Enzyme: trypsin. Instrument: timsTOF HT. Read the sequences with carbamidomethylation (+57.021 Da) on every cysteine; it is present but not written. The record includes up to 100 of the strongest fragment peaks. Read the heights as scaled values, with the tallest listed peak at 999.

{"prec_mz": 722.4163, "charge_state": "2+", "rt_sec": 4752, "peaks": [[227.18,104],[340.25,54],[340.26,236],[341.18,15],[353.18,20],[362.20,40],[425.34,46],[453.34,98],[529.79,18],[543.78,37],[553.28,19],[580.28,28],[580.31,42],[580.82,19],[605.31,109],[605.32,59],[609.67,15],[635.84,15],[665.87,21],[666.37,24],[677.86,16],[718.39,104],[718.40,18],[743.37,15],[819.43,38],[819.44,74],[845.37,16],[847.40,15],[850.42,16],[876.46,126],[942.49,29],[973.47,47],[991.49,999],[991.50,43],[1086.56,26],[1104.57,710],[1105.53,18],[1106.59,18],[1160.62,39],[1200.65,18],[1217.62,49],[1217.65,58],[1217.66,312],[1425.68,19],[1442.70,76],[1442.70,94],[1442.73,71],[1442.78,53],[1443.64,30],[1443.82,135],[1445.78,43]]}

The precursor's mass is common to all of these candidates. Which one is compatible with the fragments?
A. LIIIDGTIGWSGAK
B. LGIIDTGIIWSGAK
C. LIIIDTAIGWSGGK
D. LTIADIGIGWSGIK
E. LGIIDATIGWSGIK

A

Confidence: 0.99
Fragment annotation: b2+ at 227.18; b3+ at 340.26; y4+ at 362.20; b4+ at 453.34; y11-H2O++ at 543.78; y6+ at 605.31; y13++ at 665.87; y13++ M+1 at 666.37; y7+ at 718.39; y8+ at 819.43; y9+ at 876.46; y10-H2O+ at 973.47; y10+ at 991.49; y11-H2O+ at 1086.56; y11+ at 1104.57; y12-NH3+ at 1200.65; y12+ at 1217.65; prec+ at 1443.82